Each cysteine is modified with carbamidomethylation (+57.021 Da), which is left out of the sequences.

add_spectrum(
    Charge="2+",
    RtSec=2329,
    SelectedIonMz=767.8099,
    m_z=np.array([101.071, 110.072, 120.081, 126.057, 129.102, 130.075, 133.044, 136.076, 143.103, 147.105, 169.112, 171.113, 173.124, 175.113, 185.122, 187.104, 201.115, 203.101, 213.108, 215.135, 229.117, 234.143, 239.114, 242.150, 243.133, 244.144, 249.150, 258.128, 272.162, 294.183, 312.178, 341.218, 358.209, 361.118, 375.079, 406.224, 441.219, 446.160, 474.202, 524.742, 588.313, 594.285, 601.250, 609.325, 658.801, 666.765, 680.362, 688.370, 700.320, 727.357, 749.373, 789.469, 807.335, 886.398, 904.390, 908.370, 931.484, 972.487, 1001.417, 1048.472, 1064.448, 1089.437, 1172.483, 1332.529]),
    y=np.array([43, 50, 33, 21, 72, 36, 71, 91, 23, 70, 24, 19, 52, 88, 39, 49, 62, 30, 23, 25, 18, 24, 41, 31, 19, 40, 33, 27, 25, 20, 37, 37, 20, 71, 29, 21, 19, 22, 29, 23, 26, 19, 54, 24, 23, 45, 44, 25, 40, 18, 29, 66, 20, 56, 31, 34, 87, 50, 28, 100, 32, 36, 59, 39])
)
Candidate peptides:
1. TTCGNDWVCEHR, 0.99
Calculated monoisotopic mass: 1533.6089 Da | Share of listed intensity explained: 21% | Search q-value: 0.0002
Marked peaks: imm. H at 110.072, imm. C(cam) at 133.044, b2 at 203.101, y2 at 312.178, y3 at 441.219, y4 at 601.250, y10++ at 666.765, y5 at 700.320, y6 at 886.398, y7 at 1001.417, y9 at 1172.483, y10 at 1332.529

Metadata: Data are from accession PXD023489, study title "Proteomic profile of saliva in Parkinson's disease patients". Sample organism: Homo sapiens. Conditions of this sample: material: saliva. The enzyme used for digestion was trypsin. MS instrument: Q Exactive.